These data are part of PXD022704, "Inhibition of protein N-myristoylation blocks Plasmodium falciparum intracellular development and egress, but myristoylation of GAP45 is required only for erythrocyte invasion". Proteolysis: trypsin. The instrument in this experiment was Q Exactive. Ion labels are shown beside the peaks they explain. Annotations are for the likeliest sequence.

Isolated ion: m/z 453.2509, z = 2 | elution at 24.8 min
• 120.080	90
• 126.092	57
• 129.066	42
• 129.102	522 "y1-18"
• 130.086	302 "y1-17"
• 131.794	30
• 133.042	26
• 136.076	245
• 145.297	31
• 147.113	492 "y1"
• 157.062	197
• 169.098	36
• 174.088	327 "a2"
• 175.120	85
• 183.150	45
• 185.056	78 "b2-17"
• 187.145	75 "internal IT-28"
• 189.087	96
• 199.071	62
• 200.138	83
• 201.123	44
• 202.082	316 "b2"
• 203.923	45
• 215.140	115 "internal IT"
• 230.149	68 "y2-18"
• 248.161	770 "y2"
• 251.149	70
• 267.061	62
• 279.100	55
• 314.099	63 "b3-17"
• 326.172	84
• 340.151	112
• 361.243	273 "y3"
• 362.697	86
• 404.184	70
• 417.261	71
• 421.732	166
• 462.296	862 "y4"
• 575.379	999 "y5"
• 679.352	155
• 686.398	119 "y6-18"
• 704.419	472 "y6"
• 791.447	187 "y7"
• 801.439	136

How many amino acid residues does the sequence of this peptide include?
The peptide is 8 residues long.

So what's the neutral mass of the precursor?
904.487 Da [(m/z − 1.00728) × 2].

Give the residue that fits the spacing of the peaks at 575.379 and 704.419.
Gap: 129.040 | Match: glutamate (E) | Residue mass: 129.043

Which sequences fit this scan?
1. NSEITITK (99%)